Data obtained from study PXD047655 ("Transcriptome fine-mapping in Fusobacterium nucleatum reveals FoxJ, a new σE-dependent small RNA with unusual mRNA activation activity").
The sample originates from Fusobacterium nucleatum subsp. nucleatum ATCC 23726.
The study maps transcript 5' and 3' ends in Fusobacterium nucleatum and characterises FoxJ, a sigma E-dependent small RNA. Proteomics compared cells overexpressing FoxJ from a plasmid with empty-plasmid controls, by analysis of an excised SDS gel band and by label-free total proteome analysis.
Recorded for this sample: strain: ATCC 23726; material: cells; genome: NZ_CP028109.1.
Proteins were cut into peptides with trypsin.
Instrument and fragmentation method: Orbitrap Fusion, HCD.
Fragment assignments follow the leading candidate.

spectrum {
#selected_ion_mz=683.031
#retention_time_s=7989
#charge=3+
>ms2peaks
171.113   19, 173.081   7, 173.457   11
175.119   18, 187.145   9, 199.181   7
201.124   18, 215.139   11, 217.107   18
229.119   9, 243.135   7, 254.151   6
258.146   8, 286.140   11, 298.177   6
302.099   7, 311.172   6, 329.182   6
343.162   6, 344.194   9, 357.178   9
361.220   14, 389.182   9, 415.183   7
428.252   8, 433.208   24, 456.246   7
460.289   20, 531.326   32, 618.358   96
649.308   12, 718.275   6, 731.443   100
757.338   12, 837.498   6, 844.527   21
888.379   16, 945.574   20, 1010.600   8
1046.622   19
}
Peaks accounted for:
| m/z | ion |
|---|---|
| 175.119 | y1+ +R |
| 361.220 | y3+ +SV |
| 460.289 | y4+ +V |
| 531.326 | y5+ +A |
| 618.358 | y6+ +S |
| 731.443 | y7+ +I |
| 844.527 | y8+ +I |
| 945.574 | y9+ +T |
| 1046.622 | y10+ +T |
| 171.113 | b2+ +VA |
| 286.140 | b3+ +N[+0.9840] |
| 343.162 | b4+ +G |
| 456.246 | b5+ +I |
| 757.338 | b8+ +ADD |
| 888.379 | b9+ +M |
| 344.194 | y3-NH3+ |
| 258.146 | a3+ |
| 428.252 | a5+ |
| 187.145 | internal-LT-CO |
| 201.124 | internal-IS |
| 215.139 | internal-LT |
| 302.099 | internal-ADD |
| 357.178 | internal-AN[+0.9840]GI |
| 415.183 | internal-IADD |
Interpretation: VAN[+0.9840]GIADDMLTTIISAVSVR
Estimated probability: 85%
Competing matches: VAN[+0.9840]GIADDMLTTILSAVSVR (confidence 15%)
Modified residues: deamidation on N3 | Molecular formula: C87H151N23O31S | Calculated monoisotopic mass: 2046.0667 Da | Matched intensity: 77% | Backbone bonds with an ion: 15 of 19 | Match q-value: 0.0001 | Source protein: Coenzyme A biosynthesis bifunctional protein CoaBC (coaBC, D5RBN0) | Location: 94-113 | Species: Fusobacterium nucleatum | Precursor neutral mass: 2046.071 Da | Order not shown by the fragments: V1-A2, A6-D8, S18-V19